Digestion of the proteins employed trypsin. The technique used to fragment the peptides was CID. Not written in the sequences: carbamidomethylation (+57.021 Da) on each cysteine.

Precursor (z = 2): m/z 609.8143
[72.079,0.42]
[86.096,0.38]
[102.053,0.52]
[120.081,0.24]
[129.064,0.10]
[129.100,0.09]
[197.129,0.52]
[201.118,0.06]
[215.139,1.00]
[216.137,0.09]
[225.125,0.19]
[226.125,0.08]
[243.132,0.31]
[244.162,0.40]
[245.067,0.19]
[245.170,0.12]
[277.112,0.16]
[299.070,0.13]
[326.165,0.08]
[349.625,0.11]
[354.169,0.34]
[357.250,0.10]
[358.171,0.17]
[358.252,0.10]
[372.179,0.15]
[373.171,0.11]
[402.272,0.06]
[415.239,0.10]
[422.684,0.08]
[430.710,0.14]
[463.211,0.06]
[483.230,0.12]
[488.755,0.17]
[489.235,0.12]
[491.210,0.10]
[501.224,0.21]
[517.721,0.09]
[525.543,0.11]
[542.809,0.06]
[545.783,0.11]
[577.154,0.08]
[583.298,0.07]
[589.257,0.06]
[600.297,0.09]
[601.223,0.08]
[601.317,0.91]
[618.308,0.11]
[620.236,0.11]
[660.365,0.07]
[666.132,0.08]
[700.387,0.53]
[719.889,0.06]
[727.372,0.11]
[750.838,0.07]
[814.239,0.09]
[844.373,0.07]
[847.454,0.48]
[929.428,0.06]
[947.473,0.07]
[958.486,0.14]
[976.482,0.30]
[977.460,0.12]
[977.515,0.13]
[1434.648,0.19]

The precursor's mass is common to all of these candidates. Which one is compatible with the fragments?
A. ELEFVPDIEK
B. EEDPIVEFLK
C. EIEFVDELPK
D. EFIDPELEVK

Answer: C

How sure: near certain, 99%
Assignments:
mz,ion
244.16,y2
357.25,y3
601.32,y5
700.39,y6
847.45,y7
976.48,y8
488.76,y8^2
243.13,b2
372.18,b3
618.31,b5
583.30,y5-H2O
958.49,y8-H2O
225.13,b2-H2O
354.17,b3-H2O
600.30,b5-H2O
844.37,b7-H2O
215.14,a2
491.21,EFVD internal
72.08,imm(V)
86.10,imm(L/I)
120.08,imm(F)